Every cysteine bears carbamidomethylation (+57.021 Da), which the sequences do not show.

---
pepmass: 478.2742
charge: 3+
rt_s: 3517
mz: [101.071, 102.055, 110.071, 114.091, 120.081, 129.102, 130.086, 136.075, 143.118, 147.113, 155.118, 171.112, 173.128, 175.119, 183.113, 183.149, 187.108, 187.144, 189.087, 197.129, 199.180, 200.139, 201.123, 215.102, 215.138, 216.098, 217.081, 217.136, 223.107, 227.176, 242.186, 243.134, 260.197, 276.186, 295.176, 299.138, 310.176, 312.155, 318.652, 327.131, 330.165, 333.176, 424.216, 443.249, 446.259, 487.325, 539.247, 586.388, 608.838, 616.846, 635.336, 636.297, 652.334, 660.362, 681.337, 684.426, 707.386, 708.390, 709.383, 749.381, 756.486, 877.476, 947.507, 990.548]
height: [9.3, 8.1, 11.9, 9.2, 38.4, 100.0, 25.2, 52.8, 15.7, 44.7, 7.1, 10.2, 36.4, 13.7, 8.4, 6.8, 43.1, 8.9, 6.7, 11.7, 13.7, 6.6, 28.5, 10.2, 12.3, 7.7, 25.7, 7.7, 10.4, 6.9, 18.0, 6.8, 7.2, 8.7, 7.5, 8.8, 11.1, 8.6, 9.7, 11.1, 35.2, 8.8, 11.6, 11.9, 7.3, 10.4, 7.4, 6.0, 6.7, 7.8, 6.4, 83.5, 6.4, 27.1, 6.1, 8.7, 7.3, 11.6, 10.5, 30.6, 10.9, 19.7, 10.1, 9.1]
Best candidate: LSELLKIPDNYK (confidence 99%)
Formula: C66H109N15O20 | Precursor error: +2.4 ppm | Share of listed intensity explained: 65% | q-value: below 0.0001 | Species: Nasonia vitripennis | Measured neutral mass: 1431.801 Da | Order not fixed by the main ion series: none
Fragment ions:
| m/z | ion |
|---|---|
| 102.055 | immonium E |
| 129.102 | y1-H2O |
| 130.086 | y1-NH3 |
| 136.075 | immonium Y |
| 147.113 | y1 |
| 173.128 | a2 |
| 183.113 | b2-H2O |
| 189.087 | int SE-CO |
| 199.180 | int LL-CO |
| 201.123 | b2 |
| 215.138 | int EL-CO |
| 217.081 | int SE |
| 227.176 | int LL |
| 242.186 | int LK |
| 243.134 | int EL |
| 310.176 | y2 |
| 312.155 | b3-H2O |
| 318.652 | y5++ |
| 327.131 | int PDN |
| 330.165 | b3 |
| 424.216 | y3 |
| 443.249 | b4 |
| 539.247 | y4 |
| 616.846 | y10++ |
| 635.336 | b11-NH3++ |
| 636.297 | y5 |
| 660.362 | y11++ |
| 684.426 | b6 |
| 749.381 | y6 |
| 877.476 | y7 |

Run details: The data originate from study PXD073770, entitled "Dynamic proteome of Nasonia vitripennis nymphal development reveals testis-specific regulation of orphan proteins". The material is from Nasonia vitripennis. Proteolysis was carried out with trypsin. Recorded on Q Exactive HF.